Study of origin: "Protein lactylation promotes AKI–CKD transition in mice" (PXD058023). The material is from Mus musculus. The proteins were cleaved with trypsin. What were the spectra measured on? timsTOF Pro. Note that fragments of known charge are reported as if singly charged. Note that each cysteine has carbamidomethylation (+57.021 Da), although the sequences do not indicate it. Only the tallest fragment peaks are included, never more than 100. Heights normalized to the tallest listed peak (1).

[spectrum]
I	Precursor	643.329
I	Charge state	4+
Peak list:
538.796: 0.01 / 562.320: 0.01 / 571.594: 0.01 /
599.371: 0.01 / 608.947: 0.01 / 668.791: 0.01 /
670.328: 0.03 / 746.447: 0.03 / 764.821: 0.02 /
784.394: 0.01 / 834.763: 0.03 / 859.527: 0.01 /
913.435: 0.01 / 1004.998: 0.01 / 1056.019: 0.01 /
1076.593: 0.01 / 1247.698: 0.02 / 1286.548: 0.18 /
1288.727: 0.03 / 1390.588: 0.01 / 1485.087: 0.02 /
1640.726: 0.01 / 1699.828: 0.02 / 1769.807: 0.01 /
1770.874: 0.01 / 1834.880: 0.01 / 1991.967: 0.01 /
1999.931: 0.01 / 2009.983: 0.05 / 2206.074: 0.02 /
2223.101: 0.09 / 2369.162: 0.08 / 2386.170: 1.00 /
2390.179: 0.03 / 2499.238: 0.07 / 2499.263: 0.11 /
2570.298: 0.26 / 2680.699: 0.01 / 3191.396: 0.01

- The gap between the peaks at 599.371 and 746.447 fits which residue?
  Observed difference: 147.076. Matching residue: phenylalanine (F). Residue mass: 147.068.

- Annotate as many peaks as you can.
  599.37 y5, 746.45 y6 +F, 859.53 y7 +I, 1247.70 y10 +HNH, 1699.83 y13 +CYE, 1770.87 y14 +A, 1005.00 y16^2+ +TH, 670.33 y16^3+, 2223.10 y17 +K[+86.0368], 2386.17 y18 +Y, 2499.24 y19 +L, 562.32 b4, 608.95 b14^3+, 1991.97 y16-NH3, 2206.07 y17-NH3, 2369.16 y18-NH3, 2570.30 prec

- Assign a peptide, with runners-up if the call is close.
  1. ALYK[+86.0368]THACYEHNHIFPLLEK (prob. 85%)